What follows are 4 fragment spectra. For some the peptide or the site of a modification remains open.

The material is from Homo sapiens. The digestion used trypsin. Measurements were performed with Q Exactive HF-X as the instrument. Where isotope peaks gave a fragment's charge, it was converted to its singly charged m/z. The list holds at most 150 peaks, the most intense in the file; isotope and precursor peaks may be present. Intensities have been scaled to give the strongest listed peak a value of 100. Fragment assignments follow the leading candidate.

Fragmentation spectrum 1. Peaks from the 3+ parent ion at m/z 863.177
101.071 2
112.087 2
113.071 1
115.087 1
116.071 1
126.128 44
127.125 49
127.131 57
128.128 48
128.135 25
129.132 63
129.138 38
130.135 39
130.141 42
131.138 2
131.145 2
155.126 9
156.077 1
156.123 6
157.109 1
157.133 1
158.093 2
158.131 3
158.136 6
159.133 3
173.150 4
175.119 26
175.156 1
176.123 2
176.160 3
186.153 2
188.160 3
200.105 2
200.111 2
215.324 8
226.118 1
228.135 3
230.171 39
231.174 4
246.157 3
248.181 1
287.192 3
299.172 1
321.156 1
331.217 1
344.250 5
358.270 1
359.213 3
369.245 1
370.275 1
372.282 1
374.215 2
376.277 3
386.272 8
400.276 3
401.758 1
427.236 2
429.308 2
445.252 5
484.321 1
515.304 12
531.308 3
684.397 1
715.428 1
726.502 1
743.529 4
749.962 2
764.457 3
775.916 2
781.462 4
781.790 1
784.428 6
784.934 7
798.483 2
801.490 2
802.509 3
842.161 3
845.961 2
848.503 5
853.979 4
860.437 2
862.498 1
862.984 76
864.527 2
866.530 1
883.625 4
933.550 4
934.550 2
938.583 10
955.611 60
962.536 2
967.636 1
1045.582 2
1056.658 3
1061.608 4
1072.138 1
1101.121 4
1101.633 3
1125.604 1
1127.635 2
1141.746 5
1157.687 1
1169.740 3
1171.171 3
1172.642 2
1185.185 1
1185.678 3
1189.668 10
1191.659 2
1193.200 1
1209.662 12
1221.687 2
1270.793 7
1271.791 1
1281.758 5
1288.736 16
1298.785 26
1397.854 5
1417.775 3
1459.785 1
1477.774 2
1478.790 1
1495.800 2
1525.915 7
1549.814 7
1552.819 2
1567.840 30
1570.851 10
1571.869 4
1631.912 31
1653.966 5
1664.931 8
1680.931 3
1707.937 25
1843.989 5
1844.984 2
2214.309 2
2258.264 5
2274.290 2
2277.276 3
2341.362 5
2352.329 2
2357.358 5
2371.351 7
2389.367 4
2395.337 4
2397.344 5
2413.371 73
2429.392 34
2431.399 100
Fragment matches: 101.071 (imm. Q) | 112.087 (imm. R-NH3) | 126.128 (reporter ion) | 127.125 (reporter ion) | 127.131 (reporter ion) | 128.128 (reporter ion) | 128.135 (reporter ion) | 129.132 (reporter ion) | 129.138 (reporter ion) | 130.135 (reporter ion) | 130.141 (reporter ion) | 131.138 (reporter ion) | 131.145 (reporter ion) | 157.109 (y1-H2O) | 158.093 (y1-NH3) | 175.119 (y1) | 176.123 (y1 M+1) | 230.171 (cleaved tag) | 231.174 (cleaved tag M+1) | 246.157 (y2) | 374.215 (y3) | 386.272 (b1) | 401.758 (y5++) | 445.252 (y4) | 531.308 (y7++) | 726.502 (b2-NH3) | 743.529 (b2) | 802.509 (y5) | 933.550 (y6) | 934.550 (y6 M+1) | 938.583 (b4-NH3) | 955.611 (b4) | 1056.658 (b5) | 1061.608 (y7) | 1101.121 (y15++) | 1141.746 (a6) | 1169.740 (b6) | 1172.642 (y8-NH3) | 1189.668 (y8) | 1270.793 (a7) | 1271.791 (a7 M+1) | 1281.758 (b7-NH3) | 1288.736 (y9) | 1298.785 (b7) | 1397.854 (b8) | 1417.775 (y10) | 1525.915 (b9) | 1631.912 (y12) | 1653.966 (b10) | 1843.989 (y14) | 1844.984 (y14 M+1) | 2341.362 (b14)
Peptide candidates:
1. (tmt)-RK(tmt)PDTIEVQQMK(tmt)AQAR with an M+1 precursor [0.99]
Intensity explained: 55% | Neutral mass: 2586.509 Da (M+1 peak)

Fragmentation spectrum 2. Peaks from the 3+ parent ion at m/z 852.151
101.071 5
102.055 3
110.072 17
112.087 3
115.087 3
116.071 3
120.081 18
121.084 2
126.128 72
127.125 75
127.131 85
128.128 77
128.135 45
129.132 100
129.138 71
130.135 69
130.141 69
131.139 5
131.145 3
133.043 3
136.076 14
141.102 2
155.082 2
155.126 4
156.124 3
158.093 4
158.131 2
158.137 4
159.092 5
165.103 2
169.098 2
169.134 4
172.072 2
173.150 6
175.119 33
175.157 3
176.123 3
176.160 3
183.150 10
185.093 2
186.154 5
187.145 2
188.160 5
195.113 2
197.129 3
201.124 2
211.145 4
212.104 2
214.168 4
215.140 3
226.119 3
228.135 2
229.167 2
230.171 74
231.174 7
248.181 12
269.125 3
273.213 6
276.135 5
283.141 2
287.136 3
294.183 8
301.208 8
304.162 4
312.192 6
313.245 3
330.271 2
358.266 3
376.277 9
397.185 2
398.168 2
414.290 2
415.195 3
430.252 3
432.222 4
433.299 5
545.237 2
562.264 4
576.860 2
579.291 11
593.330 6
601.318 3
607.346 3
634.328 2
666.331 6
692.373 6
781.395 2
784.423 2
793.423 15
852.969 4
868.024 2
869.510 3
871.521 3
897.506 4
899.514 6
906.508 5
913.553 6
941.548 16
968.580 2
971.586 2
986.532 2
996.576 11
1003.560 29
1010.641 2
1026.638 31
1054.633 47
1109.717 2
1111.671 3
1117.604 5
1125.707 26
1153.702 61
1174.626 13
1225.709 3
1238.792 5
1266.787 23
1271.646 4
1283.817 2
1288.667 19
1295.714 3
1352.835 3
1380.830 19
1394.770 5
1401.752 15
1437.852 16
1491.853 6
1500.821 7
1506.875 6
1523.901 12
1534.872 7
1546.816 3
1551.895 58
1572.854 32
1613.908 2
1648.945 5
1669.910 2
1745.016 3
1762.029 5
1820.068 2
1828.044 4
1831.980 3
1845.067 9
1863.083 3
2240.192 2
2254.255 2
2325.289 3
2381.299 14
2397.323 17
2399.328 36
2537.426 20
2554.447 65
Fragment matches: 101.071 (imm. Q) | 102.055 (imm. E) | 112.087 (imm. R-NH3) | 120.081 (imm. F) | 121.084 (imm. F M+1) | 126.128 (reporter ion) | 127.125 (reporter ion) | 127.131 (reporter ion) | 128.128 (reporter ion) | 128.135 (reporter ion) | 129.132 (reporter ion) | 129.138 (reporter ion) | 130.135 (reporter ion) | 130.141 (reporter ion) | 131.139 (reporter ion) | 131.145 (reporter ion) | 158.093 (y1-NH3) | 172.072 (int NG) | 175.119 (y1) | 176.123 (y1 M+1) | 183.150 (int PI-CO) | 187.145 (int IT-CO) | 197.129 (int IT-H2O) | 211.145 (int PI) | 212.104 (int NP) | 215.140 (int IT) | 228.135 (int IN) | 230.171 (cleaved tag) | 231.174 (cleaved tag M+1) | 269.125 (int GNP) | 273.213 (a1) | 276.135 (int FQ) | 287.136 (y2-NH3) | 294.183 (int PIT-H2O) | 301.208 (b1) | 304.162 (y2) | 312.192 (int PIT) | 415.195 (y3-NH3) | 430.252 (b2) | 432.222 (y3) | 562.264 (y4-NH3) | 579.291 (y4) | 692.373 (y5) | 793.423 (y6) | 906.508 (y7) | 913.553 (a5) | 941.548 (b5) | 986.532 (y8-NH3) | 1003.560 (y8) | 1026.638 (a6) | 1054.633 (b6) | 1117.604 (y9) | 1125.707 (a7) | 1153.702 (b7) | 1174.626 (y10) | 1238.792 (a8) | 1266.787 (b8) | 1271.646 (y11-NH3) | 1288.667 (y11) | 1352.835 (a9) | 1380.830 (b9) | 1401.752 (y12) | 1437.852 (b10) | 1500.821 (y13) | 1523.901 (a11) | 1534.872 (b11-NH3) | 1551.895 (b11) | 1613.908 (y14) | 1648.945 (b12) | 1745.016 (b13-NH3) | 1762.029 (b13) | 1845.067 (b14-H2O) | 1863.083 (b14) | 2254.255 (y18) | 2554.447 (parent)
Peptide candidates:
1. (tmt)-AEN(-nh3)GK(tmt)LVINGNPITIFQER [0.70]
2. anything else [0.30]
Neutral mass: 2553.431 Da

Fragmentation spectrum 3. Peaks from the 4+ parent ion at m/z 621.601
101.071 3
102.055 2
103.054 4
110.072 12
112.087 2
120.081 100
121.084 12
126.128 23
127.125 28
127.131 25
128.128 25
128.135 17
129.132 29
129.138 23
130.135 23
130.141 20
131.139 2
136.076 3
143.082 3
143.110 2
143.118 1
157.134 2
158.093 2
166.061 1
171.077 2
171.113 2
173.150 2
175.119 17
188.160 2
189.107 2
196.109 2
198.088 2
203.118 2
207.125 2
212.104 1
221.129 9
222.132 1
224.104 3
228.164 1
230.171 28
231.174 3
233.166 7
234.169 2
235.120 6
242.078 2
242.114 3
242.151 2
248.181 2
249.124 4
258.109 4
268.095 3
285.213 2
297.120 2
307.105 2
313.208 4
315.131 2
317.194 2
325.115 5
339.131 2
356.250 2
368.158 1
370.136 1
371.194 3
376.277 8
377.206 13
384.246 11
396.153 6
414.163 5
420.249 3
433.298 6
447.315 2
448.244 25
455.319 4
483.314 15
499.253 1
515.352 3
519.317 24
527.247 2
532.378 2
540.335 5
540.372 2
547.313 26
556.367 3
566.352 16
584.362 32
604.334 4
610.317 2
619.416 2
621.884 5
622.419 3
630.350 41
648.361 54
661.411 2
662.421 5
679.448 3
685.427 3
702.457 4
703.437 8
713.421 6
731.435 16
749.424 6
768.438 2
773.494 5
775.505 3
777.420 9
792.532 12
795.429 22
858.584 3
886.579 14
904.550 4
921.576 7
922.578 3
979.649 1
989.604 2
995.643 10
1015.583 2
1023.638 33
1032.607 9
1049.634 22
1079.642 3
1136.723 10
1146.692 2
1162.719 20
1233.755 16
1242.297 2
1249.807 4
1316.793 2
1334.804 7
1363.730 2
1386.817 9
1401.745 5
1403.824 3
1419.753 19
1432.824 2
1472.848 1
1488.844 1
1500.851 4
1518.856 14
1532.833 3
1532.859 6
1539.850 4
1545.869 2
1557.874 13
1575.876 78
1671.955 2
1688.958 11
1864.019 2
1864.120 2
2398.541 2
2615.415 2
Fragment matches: 101.071 (imm. Q) | 102.055 (imm. E) | 112.087 (imm. R-NH3) | 120.081 (imm. F) | 121.084 (imm. F M+1) | 126.128 (reporter ion) | 127.125 (reporter ion) | 127.131 (reporter ion) | 128.128 (reporter ion) | 128.135 (reporter ion) | 129.132 (reporter ion) | 129.138 (reporter ion) | 130.135 (reporter ion) | 130.141 (reporter ion) | 131.139 (reporter ion) | 143.118 (int AV-CO) | 158.093 (y1-NH3) | 171.113 (int AV) | 175.119 (y1) | 221.129 (int TF-CO) | 222.132 (int TF-CO M+1) | 230.171 (cleaved tag) | 231.174 (cleaved tag M+1) | 242.078 (int GN(-nh3)S) | 242.151 (int IQ) | 249.124 (int TF) | 258.109 (int QE) | 371.194 (int IQE) | 377.206 (b1) | 384.246 (b2-CH4SO) | 420.249 (a2) | 448.244 (b2) | 483.314 (b3-CH4SO) | 515.352 (y2-NH3) | 519.317 (a3) | 532.378 (y2) | 547.313 (b3) | 584.362 (b4-CH4SO) | 630.350 (b4-H2O) | 648.361 (b4) | 662.421 (y3-NH3) | 679.448 (y3) | 731.435 (b5-CH4SO) | 775.505 (y4-NH3) | 777.420 (b5-H2O) | 792.532 (y4) | 795.429 (b5) | 904.550 (y5-NH3) | 921.576 (y5) | 922.578 (y5 M+1) | 1032.607 (y6-NH3) | 1049.634 (y6) | 1162.719 (y7) | 1233.755 (y8) | 1316.793 (y9-H2O) | 1334.804 (y9) | 1403.824 (y10-H2O) | 1500.851 (y11-H2O) | 1518.856 (y11) | 1557.874 (y12-H2O) | 1575.876 (y12) | 1688.958 (y13)
Peptide candidates:
1. (tmt)-M(ox)AVTFIGN(-nh3)STAIQELFK(tmt)R [0.70]
2. anything else [0.30]
Neutral mass: 2482.375 Da

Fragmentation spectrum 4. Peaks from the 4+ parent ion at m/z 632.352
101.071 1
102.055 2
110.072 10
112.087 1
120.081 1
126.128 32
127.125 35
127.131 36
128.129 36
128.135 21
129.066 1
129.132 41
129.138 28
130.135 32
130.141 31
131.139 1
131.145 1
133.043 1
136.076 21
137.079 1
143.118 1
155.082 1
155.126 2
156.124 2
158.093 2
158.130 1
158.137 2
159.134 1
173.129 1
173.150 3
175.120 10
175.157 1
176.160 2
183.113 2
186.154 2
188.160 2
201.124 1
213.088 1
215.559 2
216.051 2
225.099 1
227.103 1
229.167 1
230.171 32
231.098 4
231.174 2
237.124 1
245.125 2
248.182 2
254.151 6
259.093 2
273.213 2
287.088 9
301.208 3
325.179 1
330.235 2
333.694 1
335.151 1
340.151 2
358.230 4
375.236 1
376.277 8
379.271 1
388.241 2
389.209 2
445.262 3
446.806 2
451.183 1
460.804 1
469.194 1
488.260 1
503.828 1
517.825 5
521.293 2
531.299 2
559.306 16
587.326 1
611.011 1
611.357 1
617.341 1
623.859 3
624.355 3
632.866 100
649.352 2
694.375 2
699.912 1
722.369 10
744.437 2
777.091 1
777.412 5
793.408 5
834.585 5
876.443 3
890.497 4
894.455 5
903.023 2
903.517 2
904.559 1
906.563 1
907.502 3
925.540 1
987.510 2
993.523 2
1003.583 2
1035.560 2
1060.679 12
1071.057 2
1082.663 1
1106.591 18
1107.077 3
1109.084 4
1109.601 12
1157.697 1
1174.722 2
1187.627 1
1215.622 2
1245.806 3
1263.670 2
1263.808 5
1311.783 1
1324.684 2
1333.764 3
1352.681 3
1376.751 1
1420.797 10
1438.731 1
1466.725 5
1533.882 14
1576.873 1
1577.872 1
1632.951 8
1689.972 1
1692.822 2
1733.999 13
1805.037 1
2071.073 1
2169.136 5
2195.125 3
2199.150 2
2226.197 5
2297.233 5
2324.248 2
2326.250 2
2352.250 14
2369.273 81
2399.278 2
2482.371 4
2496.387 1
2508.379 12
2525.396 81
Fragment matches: no ion series assigned
Peptide candidates: not identified
Neutral mass: 2525.379 Da